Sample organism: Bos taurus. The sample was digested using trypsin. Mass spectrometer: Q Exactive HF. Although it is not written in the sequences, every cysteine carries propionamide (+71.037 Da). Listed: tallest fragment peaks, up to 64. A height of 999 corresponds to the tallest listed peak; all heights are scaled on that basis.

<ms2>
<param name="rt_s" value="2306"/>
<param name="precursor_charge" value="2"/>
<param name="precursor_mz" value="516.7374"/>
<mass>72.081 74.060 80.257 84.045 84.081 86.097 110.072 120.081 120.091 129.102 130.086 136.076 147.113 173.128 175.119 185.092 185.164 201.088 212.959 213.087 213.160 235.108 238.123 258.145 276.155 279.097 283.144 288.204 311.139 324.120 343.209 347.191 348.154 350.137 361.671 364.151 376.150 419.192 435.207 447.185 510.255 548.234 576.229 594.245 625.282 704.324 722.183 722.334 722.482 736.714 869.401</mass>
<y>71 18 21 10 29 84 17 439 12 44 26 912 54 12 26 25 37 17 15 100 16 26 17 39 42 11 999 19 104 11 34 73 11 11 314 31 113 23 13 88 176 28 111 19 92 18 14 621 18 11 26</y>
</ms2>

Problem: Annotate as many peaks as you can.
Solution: imm. E-H2O at 84.05, imm. K-NH3 at 84.08, imm. F at 120.08, y(1)-H2O at 129.10, y(1)-NH3 at 130.09, imm. Y at 136.08, y(1) at 147.11, int(PD-CO) at 185.09, int(AE) at 201.09, int(PD) at 213.09, int(YA) at 235.11, y(2)-H2O at 258.15, y(2) at 276.16, int(DY) at 279.10, a(2) at 283.14, b(2) at 311.14, y(3) at 347.19, y(6)++ at 361.67, int(YAE) at 364.15, int(PDY) at 376.15, y(7)++ at 435.21, int(PDYA) at 447.19, y(4) at 510.26, int(PDYAE) at 576.23, y(5) at 625.28, y(6)-H2O at 704.32, y(6) at 722.33, y(7) at 869.40

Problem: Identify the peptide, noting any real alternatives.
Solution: YFPDYAEK (very strong)

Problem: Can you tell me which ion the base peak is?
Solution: That's a(2) at m/z 283.144, in other words the first 2 residues (YF), charge 1+, minus CO.

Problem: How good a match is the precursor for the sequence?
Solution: m/z (calc) = 516.7373; error = +0.2 ppm.

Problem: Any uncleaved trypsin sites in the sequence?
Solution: No missed cleavages.